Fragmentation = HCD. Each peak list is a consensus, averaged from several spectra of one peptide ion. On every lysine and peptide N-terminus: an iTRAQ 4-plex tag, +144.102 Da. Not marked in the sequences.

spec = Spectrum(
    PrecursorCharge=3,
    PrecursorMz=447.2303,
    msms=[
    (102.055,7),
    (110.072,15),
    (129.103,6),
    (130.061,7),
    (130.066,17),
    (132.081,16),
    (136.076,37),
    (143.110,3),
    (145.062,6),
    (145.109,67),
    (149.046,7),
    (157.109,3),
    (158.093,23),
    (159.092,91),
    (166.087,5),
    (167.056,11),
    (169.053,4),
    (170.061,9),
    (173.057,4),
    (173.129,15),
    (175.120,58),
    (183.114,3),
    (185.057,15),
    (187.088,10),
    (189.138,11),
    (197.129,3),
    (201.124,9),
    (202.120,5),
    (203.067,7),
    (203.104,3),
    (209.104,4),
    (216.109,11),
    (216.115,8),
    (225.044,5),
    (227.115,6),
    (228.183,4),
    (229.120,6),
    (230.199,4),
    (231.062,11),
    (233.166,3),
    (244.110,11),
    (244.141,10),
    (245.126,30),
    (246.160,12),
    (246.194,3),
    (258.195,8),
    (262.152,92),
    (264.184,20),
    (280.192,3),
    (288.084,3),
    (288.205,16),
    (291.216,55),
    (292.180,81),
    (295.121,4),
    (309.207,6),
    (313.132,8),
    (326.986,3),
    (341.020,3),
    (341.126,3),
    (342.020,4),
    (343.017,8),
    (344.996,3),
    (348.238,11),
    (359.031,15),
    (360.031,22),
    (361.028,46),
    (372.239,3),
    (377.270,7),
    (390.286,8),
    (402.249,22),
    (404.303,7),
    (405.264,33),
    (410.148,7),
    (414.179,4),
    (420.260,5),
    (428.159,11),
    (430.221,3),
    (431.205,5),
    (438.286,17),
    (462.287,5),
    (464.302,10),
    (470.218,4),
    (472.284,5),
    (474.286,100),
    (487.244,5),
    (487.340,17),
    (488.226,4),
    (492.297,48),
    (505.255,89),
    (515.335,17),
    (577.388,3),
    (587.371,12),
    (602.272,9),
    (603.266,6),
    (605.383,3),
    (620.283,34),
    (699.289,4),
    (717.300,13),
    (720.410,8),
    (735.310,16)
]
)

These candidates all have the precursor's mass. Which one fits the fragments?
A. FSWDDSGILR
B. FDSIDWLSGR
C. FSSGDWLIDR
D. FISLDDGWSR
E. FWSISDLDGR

Answer: D

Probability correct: 99%
Explained peaks: 175.120 (y(1) +R), 262.152 (y(2) +S), 505.255 (y(4) +GW), 620.283 (y(5) +D), 735.310 (y(6) +D), 292.180 (b(1) +F), 405.264 (b(2) +I), 492.297 (b(3) +S), 605.383 (b(4) +L), 720.410 (b(5) +D), 157.109 (y(1)-H2O), 158.093 (y(1)-NH3), 244.141 (y(2)-H2O), 245.126 (y(2)-NH3), 430.221 (y(3)-H2O), 431.205 (y(3)-NH3), 216.109 (y(3)-NH3^2+), 487.244 (y(4)-H2O), 488.226 (y(4)-NH3), 602.272 (y(5)-H2O), 717.300 (y(6)-H2O), 474.286 (b(3)-H2O), 587.371 (b(4)-H2O), 264.184 (a(1)), 377.270 (a(2)), 464.302 (a(3)), 577.388 (a(4)), 145.062 (int(DG-CO)), 173.057 (int(DG)), 173.129 (int(IS-CO)), 183.114 (int(IS-H2O)), 201.124 (int(IS)), 203.067 (int(DD-CO)), 216.115 (int(GW-CO)), 229.120 (int(LD)), 231.062 (int(DD)), 244.110 (int(GW)), 288.084 (int(DDG)), 159.092 (imm(W)), 145.109 (intact tag), 603.266 (y(5)-H2O M+1)